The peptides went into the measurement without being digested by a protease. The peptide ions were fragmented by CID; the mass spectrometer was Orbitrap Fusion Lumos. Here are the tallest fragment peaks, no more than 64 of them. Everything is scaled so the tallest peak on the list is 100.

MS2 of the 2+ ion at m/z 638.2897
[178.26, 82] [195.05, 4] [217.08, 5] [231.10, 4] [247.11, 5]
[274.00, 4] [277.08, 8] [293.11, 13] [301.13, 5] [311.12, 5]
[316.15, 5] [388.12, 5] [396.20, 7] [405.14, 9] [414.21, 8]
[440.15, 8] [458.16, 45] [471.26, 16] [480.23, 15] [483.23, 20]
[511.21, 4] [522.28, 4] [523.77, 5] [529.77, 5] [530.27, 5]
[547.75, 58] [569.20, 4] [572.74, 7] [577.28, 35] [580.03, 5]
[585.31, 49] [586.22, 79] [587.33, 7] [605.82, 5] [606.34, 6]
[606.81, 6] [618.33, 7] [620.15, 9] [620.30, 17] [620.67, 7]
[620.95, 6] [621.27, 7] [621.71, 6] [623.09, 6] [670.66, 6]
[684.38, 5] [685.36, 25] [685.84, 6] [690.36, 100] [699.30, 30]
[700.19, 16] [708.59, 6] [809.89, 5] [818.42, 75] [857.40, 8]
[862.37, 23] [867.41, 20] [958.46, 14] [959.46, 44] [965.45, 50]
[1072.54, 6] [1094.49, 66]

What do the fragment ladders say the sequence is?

The uncharged mass of the precursor at m/z 638.2897 (2+) is 1274.565 Da.

We read the y series from the C-terminus, starting from water plus a proton (19.018):
y2 311.12: +292.10 = a mass that would fit E + Y
y3 458.16: +147.04 = M(+15.99)
y4 586.22: +128.06 = Q
y5 699.30: +113.08 = L/I
y6 862.37: +163.07 = Y
Gap from the last y ion to MH+: 413.20 = a gap (residues unknown)

Series: b; read from: N-terminus; start: a proton (1.007):
b2 301.13: +300.12 = a mass that would fit H + Y, or N + W
b3 414.21: +113.08 = L/I
b4 577.28: +163.07 = Y
b5 690.36: +113.08 = L/I
b6 818.42: +128.06 = Q
b7 965.45: +147.03 = M(+15.99)
b8 1094.49: +129.04 = E
The last b ion falls 163.07 short of MH+ minus water, which corresponds to Y

Sequence with mass gaps: (300.12 Da)LYLQM[Oxidation]EY. Read L as L or I.

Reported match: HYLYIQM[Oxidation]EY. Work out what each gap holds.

HY accounts for the 300.12 gap (calc. 300.122).
Whole peptide: calculated 1274.564 Da, measured 1274.565.

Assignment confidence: 0.99
Fragment assignments:
  277.08 M[Oxidation]E internal
  293.11 y2-H2O
  301.13 b2
  311.12 y2
  396.20 b3-H2O
  405.14 QM[Oxidation]E internal
  414.21 b3
  440.15 y3-H2O
  458.16 y3
  483.23 b7++
  547.75 b8++
  577.28 b4
  586.22 y4
  690.36 b5
  699.30 y5
  818.42 b6
  862.37 y6
  965.45 b7
  1094.49 b8